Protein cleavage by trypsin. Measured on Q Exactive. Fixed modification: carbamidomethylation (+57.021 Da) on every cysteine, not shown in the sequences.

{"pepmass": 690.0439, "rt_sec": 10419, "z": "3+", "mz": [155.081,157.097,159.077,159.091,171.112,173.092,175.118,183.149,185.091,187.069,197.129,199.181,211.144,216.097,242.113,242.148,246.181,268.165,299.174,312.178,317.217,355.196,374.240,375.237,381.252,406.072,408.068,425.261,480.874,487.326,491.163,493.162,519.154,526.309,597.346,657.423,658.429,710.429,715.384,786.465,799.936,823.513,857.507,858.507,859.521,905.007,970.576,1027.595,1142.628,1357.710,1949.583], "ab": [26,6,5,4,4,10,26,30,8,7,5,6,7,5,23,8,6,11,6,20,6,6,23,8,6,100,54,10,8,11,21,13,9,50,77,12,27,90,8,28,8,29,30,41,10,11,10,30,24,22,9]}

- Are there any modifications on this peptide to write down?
  No reportable modification.

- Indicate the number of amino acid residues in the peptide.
  20 residues in total.

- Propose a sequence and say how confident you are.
  ATSPIGLASQDGFILATLHR - 99%

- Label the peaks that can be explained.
  175.118  y1+
312.178  y2+
425.261  y3+
526.309  y4+
597.346  y5+
299.174  y5++
710.429  y6+
823.513  y7+
970.576  y8+
1027.595  y9+
1142.628  y10+
1357.710  y12+
799.936  y15++
905.007  y17++
173.092  b2+
155.081  b2-H2O+
242.113  b3-H2O+
157.097  internal SP-CO
159.077  internal AS
171.112  internal IG
183.149  internal PI-CO
185.091  internal SP
211.144  internal PI
216.097  internal SQ
242.148  internal GLA
268.165  internal PIG
355.196  internal SPIG
374.240  internal FIL
381.252  internal PIGL

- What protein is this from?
  UDP-2,3-diacetamido-2,3-dideoxy-D-glucuronate 2-epimerase (wbpI, G3XD61), residues 185 to 204.

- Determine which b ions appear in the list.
  b2.